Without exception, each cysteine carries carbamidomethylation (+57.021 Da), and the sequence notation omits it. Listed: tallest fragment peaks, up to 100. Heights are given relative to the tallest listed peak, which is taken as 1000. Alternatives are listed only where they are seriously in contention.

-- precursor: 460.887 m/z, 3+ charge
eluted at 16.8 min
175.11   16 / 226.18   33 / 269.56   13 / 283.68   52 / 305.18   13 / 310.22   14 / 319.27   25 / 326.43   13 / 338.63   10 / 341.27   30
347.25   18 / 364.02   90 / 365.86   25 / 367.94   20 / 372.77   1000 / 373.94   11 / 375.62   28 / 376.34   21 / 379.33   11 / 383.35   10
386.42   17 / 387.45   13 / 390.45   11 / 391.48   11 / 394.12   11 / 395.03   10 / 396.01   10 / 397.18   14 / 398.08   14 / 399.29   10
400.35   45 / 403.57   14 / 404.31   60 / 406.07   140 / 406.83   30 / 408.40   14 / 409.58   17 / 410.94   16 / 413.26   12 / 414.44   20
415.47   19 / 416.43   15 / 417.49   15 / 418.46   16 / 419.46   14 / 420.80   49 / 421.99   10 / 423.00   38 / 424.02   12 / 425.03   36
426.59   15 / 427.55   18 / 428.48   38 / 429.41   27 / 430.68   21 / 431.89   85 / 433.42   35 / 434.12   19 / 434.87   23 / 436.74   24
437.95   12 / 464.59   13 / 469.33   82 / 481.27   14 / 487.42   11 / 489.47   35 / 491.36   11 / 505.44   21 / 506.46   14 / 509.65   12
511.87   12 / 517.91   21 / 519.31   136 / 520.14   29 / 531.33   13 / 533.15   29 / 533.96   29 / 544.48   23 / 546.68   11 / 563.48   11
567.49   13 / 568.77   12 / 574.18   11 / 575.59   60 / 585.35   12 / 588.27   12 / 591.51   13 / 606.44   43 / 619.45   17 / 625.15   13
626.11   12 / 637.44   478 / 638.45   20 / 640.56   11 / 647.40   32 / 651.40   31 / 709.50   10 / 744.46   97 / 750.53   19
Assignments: y7(2+) 372.77; b7 637.44; y5 519.31; y7 744.46; y7-18(2+) 364.02; b9(2+) 431.89; b5 469.33; y4 404.31; b10(2+) 489.47; y6 647.40; y11(2+) 533.96; y5 iso1 520.14; b7(2+) 319.27; b11(2+) 517.91; y10(2+) 505.44; b7 iso1 638.45
ID: KADGPPAPQDGGDR (confidence 99%)
Modified residues: none
Calculated monoisotopic mass: 1379.6430 Da
Explained intensity: 57%
From protein: TBC1 domain family, member 10b (Predicted) (Tbc1d10b, A6I9M3)
Residues: 771-784
Organism: Rattus norvegicus
Residues whose order the peaks leave open: K1-D3, P6-A7, G12-R14

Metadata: Peptides were generated by digestion with trypsin. Expect fragment mass errors of up to 0.5 m/z.